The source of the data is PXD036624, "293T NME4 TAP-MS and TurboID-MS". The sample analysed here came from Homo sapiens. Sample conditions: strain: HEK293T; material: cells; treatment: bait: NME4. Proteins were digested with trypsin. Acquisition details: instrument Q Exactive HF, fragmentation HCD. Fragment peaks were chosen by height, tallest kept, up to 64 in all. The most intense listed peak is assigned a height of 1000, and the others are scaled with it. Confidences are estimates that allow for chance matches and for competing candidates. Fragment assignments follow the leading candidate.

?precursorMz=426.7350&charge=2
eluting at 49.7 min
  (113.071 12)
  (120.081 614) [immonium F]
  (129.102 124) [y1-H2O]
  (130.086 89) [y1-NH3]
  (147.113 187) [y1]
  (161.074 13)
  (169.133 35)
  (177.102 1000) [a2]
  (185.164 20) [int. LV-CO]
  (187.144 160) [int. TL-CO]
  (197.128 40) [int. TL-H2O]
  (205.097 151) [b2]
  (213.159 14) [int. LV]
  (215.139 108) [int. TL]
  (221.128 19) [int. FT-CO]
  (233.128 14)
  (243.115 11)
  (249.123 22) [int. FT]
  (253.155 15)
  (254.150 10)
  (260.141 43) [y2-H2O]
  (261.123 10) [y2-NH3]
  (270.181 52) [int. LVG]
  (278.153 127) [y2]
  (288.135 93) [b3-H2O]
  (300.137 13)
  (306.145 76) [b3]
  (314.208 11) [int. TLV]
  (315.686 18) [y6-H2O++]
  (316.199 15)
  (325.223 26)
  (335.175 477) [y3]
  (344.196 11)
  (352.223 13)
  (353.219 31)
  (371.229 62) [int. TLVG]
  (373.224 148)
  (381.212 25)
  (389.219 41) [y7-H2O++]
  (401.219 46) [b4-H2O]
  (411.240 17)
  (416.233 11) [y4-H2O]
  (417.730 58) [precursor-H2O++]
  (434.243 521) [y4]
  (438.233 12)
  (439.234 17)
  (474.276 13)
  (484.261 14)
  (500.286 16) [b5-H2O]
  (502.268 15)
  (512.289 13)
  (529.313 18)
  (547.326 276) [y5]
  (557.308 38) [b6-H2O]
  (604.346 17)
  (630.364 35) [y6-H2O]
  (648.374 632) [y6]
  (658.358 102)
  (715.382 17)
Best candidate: GFTLVGMK
Estimated confidence: 0.99
Lower-ranked matches: none close
Modifications: none | Mass error: -2.4 ppm | Share of listed intensity explained: 89% | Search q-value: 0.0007 | Source protein: Nucleoside diphosphate kinase, mitochondrial (NME4, O00746) | Position in protein: 65-72 | Organism: Homo sapiens | Observed mass: 851.455 Da